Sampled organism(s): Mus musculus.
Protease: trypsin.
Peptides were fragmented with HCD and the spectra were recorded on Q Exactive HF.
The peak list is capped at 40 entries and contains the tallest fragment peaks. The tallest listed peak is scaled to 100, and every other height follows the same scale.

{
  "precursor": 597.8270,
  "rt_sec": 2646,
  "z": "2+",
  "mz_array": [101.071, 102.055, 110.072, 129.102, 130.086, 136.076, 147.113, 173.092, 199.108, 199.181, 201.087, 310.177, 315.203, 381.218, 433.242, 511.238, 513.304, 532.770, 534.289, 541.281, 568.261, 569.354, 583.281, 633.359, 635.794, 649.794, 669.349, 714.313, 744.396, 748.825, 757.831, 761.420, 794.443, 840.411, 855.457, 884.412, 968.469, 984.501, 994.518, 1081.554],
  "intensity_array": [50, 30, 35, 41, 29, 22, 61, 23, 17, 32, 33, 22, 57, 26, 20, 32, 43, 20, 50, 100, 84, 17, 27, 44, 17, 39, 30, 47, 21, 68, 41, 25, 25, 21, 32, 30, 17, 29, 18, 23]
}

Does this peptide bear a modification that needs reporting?
No, none to report.

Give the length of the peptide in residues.
It has 11 residues.

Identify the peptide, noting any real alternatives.
IPENEVPTPAK 0.90

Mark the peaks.
147.113 y1 +K; 315.203 y3 +PA; 513.304 y5 +PT; 855.457 y8 +NEV; 984.501 y9 +E; 1081.554 y10 +P; 541.281 y10++; 129.102 y1-H2O; 130.086 y1-NH3; 532.770 y10-NH3++; 102.055 imm. E

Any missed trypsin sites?
Count: 0.

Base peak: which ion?
m/z 541.281 = y10++; the last 10 residues (PENEVPTPAK), charge 2+.

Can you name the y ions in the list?
y1, y3, y5, y8, y9 and y10.